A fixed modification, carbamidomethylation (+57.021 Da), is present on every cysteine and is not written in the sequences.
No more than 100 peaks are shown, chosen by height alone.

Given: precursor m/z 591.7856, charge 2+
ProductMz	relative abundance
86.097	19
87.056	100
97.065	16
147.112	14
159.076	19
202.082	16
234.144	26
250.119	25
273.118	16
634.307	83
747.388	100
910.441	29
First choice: ASNYIDDAVSK
ID confidence: 0.99
Elemental formula: C50H79N13O20; Theoretical neutral mass: 1181.5564 Da; Explained intensity: 91%; Organism: Chlamydomonas reinhardtii; Residues the ladder does not order: A1-S2, D6-V9
Matched peaks: [(747.388, "y7"), (87.056, "imm N"), (634.307, "y6"), (910.441, "y8"), (234.144, "y2"), (159.076, "b2"), (86.097, "imm L/I"), (273.118, "b3"), (202.082, "internal SN"), (147.112, "y1")]

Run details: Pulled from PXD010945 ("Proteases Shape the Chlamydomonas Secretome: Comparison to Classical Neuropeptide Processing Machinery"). The sample originates from Chlamydomonas reinhardtii. Sample details: material: soluble secretome of mating gametes; extract: SDS-PAGE gel slice, tryptic digest. Proteolytic enzyme: trypsin. For these measurements the instrument was Orbitrap Fusion.